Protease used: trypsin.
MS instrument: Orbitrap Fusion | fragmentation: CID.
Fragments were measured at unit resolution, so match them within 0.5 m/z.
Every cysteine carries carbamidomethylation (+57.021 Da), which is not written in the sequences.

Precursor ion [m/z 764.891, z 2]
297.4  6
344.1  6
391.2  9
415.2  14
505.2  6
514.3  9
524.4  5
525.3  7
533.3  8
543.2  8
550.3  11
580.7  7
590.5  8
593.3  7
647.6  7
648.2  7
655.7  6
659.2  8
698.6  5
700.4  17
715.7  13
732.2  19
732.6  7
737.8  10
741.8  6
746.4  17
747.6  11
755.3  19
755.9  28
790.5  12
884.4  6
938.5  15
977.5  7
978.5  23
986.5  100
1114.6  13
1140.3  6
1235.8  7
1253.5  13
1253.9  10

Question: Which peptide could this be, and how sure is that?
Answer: VEDAKPVAQLSDEK
Probability: 99%
Alternatives: n/a

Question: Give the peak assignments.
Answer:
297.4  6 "?"
344.1  6 "b3"
391.2  9 "y3"
415.2  14 "b4"
505.2  6 "?"
514.3  9 "?"
524.4  5 "?"
525.3  7 "b5-H2O"
533.3  8 "?"
543.2  8 "b5"
550.3  11 "?"
580.7  7 "?"
590.5  8 "?"
593.3  7 "y11++"
647.6  7 "?"
648.2  7 "?"
655.7  6 "?"
659.2  8 "?"
698.6  5 "?"
700.4  17 "?"
715.7  13 "y13++"
732.2  19 "?"
732.6  7 "?"
737.8  10 "?"
741.8  6 "?"
746.4  17 "?"
747.6  11 "?"
755.3  19 "?"
755.9  28 "precursor-H2O++"
790.5  12 "y7"
884.4  6 "?"
938.5  15 "b9"
977.5  7 "?"
978.5  23 "?"
986.5  100 "y9"
1114.6  13 "y10"
1140.3  6 "?"
1235.8  7 "b12-H2O"
1253.5  13 "b12"
1253.9  10 "?"

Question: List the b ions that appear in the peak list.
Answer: b3, b4, b5, b9 and b12.

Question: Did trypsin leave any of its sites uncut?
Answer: It has none.